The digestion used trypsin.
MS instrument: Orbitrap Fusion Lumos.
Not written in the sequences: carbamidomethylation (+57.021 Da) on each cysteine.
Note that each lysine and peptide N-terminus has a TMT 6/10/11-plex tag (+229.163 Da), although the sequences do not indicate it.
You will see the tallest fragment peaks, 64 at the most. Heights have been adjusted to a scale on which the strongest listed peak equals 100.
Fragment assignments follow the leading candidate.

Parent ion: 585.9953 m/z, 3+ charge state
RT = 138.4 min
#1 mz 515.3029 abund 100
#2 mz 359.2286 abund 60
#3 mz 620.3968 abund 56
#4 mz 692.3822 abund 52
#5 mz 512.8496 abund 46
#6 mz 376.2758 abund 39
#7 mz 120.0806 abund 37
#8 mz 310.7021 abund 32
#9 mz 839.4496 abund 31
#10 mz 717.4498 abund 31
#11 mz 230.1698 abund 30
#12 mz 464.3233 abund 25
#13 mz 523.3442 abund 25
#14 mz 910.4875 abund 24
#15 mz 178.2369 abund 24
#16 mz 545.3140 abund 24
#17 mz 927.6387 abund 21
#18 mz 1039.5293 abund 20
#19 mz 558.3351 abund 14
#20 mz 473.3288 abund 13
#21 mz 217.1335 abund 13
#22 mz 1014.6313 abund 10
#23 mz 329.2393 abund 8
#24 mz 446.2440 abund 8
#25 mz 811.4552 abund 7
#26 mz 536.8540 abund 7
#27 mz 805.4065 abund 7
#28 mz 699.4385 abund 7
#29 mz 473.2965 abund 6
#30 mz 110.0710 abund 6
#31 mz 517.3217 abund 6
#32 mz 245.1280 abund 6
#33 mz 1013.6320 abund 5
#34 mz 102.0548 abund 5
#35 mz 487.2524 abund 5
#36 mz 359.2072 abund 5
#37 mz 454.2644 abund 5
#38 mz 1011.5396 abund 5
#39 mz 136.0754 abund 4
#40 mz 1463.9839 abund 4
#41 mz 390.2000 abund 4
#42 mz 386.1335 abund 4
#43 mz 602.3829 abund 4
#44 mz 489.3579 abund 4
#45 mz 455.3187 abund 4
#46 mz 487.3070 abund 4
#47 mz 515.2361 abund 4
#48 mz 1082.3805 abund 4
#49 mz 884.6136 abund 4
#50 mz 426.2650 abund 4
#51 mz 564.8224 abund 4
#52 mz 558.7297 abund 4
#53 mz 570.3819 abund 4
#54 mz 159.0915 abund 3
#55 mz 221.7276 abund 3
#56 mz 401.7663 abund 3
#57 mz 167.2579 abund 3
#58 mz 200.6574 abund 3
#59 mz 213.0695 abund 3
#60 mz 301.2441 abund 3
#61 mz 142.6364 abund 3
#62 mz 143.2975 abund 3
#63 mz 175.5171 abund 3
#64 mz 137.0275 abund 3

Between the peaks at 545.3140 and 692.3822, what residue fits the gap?
The match is phenylalanine (F): gap 147.0682, residue mass 147.0684.

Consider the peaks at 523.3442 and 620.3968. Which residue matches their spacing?
Taking the difference yields 97.0526, in agreement with proline (P), residue mass 97.0528.

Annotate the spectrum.
* 376.28 = y1
* 523.34 = y2
* 620.40 = y3
* 310.70 = y3++
* 717.45 = y4
* 359.23 = y4++
* 446.24 = b2
* 545.31 = b3
* 692.38 = b4
* 839.45 = b5
* 910.49 = b6
* 1039.53 = b7
* 602.38 = y3-H2O
* 699.44 = y4-H2O
* 517.32 = a3
* 811.46 = a5
* 1011.54 = a7
* 217.13 = int. PF-CO
* 245.13 = int. PF
* 102.05 = imm E
* 120.08 = imm F
* 230.17 = cleaved tag

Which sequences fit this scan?
ESVFFAEPPFK [99%]

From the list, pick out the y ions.
y1, y2, y3 and y4.

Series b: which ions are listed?
b2, b3, b4, b5, b6 and b7.